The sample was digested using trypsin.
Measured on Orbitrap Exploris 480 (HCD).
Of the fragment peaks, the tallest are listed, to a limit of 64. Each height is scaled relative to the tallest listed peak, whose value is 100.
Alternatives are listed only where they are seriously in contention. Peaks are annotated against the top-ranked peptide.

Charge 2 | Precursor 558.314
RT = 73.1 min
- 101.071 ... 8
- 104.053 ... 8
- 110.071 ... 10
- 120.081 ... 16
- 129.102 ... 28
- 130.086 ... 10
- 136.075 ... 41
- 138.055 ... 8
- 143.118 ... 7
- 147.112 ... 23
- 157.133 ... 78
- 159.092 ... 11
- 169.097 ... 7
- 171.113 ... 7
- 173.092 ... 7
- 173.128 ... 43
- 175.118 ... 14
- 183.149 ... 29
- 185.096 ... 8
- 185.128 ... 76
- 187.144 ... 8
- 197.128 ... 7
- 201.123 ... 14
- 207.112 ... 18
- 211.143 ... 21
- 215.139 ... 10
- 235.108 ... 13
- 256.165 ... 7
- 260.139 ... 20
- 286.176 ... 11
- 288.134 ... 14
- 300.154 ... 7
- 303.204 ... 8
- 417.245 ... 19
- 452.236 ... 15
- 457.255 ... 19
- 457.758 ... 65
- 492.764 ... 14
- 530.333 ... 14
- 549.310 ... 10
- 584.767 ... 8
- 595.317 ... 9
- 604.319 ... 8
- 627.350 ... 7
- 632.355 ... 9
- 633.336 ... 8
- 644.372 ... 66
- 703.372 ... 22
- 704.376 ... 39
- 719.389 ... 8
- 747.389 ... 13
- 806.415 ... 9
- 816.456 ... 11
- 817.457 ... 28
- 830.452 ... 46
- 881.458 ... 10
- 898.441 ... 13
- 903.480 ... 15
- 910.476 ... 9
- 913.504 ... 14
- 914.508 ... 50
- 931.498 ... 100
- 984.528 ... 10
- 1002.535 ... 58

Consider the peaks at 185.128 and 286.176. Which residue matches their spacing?
The residue mass of threonine (T) is 101.048, which matches the gap of 101.048.

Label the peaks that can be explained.
y1 (147.112), y3 (303.204), y4 (417.245), y5 (530.333), y6 (644.372), y7 (830.452), y8 (931.498), y9 (1002.535), b2 (185.128), b3 (286.176), y1-18 (129.102), y1-17 (130.086), y6-17 (627.350), y9-18 (984.528), y9-18^2+ (492.764), a2 (157.133), precursor-18^2+ (549.310), int. AT (173.092), int. TW-28 (260.139), int. TW (288.134), Imm-W (159.092)

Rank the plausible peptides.
IATWNINGVK, probability 0.99

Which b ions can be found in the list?
b2 and b3.